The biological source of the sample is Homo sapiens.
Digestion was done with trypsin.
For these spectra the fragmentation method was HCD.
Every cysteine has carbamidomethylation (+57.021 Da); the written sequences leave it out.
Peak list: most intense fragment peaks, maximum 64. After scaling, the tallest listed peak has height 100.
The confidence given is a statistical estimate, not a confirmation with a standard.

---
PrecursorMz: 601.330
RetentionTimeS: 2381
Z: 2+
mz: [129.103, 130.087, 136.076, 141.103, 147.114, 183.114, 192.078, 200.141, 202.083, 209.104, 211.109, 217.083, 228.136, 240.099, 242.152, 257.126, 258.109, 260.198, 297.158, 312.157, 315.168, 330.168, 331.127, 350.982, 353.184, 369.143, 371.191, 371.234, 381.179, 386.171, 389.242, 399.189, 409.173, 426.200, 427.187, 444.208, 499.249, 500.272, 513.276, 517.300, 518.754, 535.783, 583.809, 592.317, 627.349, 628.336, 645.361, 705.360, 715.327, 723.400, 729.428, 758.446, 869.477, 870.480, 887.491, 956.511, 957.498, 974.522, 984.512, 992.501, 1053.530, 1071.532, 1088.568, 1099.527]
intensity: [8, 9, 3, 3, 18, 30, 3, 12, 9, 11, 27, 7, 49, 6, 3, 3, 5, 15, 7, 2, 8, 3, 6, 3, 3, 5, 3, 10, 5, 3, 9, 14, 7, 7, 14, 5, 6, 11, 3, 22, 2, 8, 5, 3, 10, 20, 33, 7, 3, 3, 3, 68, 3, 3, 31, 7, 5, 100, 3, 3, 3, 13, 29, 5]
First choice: LNSELQQQ(+0.98)LK (confidence 0.98)
Chemical formula: C51H88N14O19
Calculated monoisotopic mass: 1200.6350 Da
Observed mass: 1200.645 Da
Order taken from the database: none
Assigned peaks: {"y1": 147.114, "y2": 260.198, "y3": 389.242, "y4": 517.300, "y5": 645.361, "y6": 758.446, "y7": 887.491, "y8": 974.522, "y9": 1088.568, "b2": 228.136, "b3": 315.168, "b4": 444.208, "y1-H2O": 129.103, "y1-NH3": 130.087, "y3-H2O": 371.234, "y4-NH3": 500.272, "y5-NH3": 628.336, "y7-H2O": 869.477, "y8-H2O": 956.511, "y8-NH3": 957.498, "y9-NH3": 1071.532, "y9-H2O²⁺": 535.783, "b2-NH3": 211.109, "b3-H2O": 297.158, "b4-H2O": 426.200, "b4-NH3": 427.187, "a2": 200.141, "prec-H2O²⁺": 592.317, "internal NS": 202.083, "internal SE": 217.083, "internal LQ": 242.152, "internal QQ": 257.126, "internal QQ(+0.98)": 258.109, "internal SEL-H2O": 312.157, "internal SEL": 330.168, "internal NSE": 331.127, "internal ELQ-H2O": 353.184, "internal ELQ": 371.191, "internal QQQ(+0.98)": 386.171}